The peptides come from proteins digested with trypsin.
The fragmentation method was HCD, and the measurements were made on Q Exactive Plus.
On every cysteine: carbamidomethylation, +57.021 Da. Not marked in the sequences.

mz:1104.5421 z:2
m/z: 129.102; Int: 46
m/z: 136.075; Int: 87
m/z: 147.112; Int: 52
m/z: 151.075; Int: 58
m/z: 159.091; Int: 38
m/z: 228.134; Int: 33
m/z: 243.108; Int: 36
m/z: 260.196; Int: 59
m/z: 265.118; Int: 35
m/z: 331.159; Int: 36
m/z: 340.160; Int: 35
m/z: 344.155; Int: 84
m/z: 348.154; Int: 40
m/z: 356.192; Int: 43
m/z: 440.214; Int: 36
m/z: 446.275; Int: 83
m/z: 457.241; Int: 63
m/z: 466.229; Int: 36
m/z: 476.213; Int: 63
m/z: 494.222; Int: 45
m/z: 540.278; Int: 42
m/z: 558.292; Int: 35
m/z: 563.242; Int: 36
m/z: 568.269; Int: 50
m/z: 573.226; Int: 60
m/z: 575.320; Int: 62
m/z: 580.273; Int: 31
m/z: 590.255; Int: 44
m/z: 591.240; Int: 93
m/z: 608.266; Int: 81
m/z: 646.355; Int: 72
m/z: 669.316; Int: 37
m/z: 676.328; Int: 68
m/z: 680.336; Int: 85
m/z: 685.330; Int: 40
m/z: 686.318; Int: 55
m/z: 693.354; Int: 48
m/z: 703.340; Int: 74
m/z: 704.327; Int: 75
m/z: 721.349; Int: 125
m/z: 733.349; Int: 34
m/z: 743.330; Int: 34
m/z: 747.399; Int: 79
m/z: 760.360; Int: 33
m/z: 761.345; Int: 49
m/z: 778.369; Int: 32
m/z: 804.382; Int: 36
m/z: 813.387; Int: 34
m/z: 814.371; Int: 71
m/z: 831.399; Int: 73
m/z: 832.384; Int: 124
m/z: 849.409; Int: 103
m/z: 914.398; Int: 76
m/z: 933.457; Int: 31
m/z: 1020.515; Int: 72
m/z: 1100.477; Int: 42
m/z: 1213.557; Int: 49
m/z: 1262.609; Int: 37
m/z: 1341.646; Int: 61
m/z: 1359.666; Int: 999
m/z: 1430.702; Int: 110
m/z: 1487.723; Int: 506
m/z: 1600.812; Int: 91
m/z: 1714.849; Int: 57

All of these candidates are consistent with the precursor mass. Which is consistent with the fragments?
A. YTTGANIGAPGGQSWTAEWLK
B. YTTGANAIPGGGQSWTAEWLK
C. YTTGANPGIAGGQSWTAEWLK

Choice A (YTTGANIGAPGGQSWTAEWLK). The counts of b and y ions that match are 20 for A, 13 for B and 13 for C.

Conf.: 99%
Annotation:
129.102,y1-H2O
136.075,immonium Y
147.112,y1
159.091,immonium W
228.134,internal NI
243.108,internal GAN
260.196,y2
265.118,b2
331.159,internal TTGA
340.160,internal PGGQ
344.155,internal TGAN
348.154,b3-H2O
356.192,internal GANI
446.275,y3
466.229,a5
476.213,b5-H2O
494.222,b5
558.292,y4-NH3
575.320,y4
580.273,a6
590.255,b6-H2O
591.240,b6-NH3
608.266,b6
646.355,y5
680.336,y12 2+
693.354,a7
703.340,b7-H2O
704.327,b7-NH3
721.349,b7
747.399,y6
760.360,b8-H2O
761.345,b8-NH3
778.369,b8
831.399,b9-H2O
832.384,b9-NH3
849.409,b9
1020.515,y8
1262.609,y11
1341.646,y12-H2O
1359.666,y12
1430.702,y13
1487.723,y14
1600.812,y15
1714.849,y16